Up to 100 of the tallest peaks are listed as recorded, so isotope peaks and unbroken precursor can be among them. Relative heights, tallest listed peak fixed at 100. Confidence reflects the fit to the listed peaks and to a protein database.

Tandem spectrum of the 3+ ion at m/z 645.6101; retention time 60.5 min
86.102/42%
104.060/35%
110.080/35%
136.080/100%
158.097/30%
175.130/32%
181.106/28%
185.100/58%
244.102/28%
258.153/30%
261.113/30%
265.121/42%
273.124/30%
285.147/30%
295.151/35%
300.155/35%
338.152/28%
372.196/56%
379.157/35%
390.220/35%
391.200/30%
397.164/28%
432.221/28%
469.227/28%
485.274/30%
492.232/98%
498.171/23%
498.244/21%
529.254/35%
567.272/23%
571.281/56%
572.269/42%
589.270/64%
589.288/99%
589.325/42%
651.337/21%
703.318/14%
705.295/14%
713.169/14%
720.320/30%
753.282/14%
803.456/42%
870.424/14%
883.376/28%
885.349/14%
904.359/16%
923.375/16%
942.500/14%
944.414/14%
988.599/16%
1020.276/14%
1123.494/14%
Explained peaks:
* 158.097 = y1-NH3
* 273.124 = y2-NH3
* 295.151 = y5 2+
* 300.155 = b3
* 379.157 = internal-TYN
* 391.200 = y3
* 397.164 = b4-NH3
* 492.232 = y4
* 571.281 = y5-H2O
* 572.269 = y5-NH3
* 589.288 = y5
* 703.318 = y6-NH3
* 720.320 = y6
* 883.376 = y7
* 923.375 = b8
ID: LGENMTYNEYMPTTDR 0.90
Calculated mass: 1933.8186 Da
Precursor error: -5.2 ppm
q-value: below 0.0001
Source protein: NADH-quinone oxidoreductase subunit D (nuoD, O25853)
Location: 67-82
Neutral mass: 1933.808 Da

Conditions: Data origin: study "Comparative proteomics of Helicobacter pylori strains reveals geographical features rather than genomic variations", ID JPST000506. Recorded for this sample: organism: Helicobacter pylori. Enzyme used for proteolysis: trypsin.